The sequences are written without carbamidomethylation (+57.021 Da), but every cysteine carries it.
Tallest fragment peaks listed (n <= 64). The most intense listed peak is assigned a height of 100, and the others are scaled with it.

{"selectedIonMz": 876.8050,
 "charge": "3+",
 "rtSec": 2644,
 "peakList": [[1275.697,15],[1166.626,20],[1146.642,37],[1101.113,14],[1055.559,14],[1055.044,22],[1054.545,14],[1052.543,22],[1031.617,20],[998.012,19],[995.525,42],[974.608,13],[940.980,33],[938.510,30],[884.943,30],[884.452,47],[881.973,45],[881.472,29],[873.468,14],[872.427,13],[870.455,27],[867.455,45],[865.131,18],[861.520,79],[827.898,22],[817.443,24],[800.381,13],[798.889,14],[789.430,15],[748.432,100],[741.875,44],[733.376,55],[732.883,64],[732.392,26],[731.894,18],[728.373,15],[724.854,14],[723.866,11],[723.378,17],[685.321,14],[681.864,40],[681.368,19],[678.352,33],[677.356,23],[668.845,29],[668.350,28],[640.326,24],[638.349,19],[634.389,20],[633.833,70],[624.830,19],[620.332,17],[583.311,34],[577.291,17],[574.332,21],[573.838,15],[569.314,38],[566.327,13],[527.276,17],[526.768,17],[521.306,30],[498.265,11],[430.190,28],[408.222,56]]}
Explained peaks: 408.222 is y(3) +FNK | 521.306 is y(4) +I | 634.389 is y(5) +I | 748.432 is y(6) +N | 861.520 is y(7) +I | 974.608 is y(8) +L | 1031.617 is y(9) +G | 1146.642 is y(10) +N(deam) | 573.838 is y(10)²⁺ | 1275.697 is y(11) +E | 638.349 is y(11)²⁺ | 681.864 is y(12)²⁺ +S | 732.392 is y(13)²⁺ +T | 817.443 is y(15)²⁺ +GI | 881.472 is y(16)²⁺ +Q | 430.190 is b(4) | 640.326 is b(6) +PL | 867.455 is b(8) +NI | 995.525 is b(9) +Q | 498.265 is b(9)²⁺ | 1052.543 is b(10) +G | 526.768 is b(10)²⁺ | 583.311 is b(11)²⁺ +I | 633.833 is b(12)²⁺ +T | 677.356 is b(13)²⁺ +S | 741.875 is b(14)²⁺ +E | 827.898 is b(16)²⁺ +N(deam)G | 884.452 is b(17)²⁺ +L | 940.980 is b(18)²⁺ +I | 998.012 is b(19)²⁺ +N | 1054.545 is b(20)²⁺ +I | 723.378 is y(13)-H2O²⁺ | 723.866 is y(13)-NH3²⁺ | 624.830 is b(12)-H2O²⁺ | 668.350 is b(13)-H2O²⁺ | 668.845 is b(13)-NH3²⁺ | 732.883 is b(14)-H2O²⁺ | 733.376 is b(14)-NH3²⁺ | 566.327 is internal-PLNIQ | 881.973 is y(16)²⁺+i | 1055.044 is b(20)²⁺+i
Best hit: GKDEPLNIQGITSEN(deam)GLINIIFNK
Confidence: 90%
Modified residues: deamidation on N15
Elemental formula: C116H190N30O39
Intensity explained: 75%
Bond coverage: 16 of 23
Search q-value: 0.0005

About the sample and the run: Derived from Flavobacterium sp. F52. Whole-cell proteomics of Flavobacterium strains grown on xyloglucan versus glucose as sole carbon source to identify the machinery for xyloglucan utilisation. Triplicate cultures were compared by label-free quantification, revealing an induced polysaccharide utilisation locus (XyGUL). Sample details: strain: DSM2064 (UW101); material: whole cells; medium: minimal A medium with xyloglucan. Cleavage enzyme: trypsin. Measured on Orbitrap Fusion.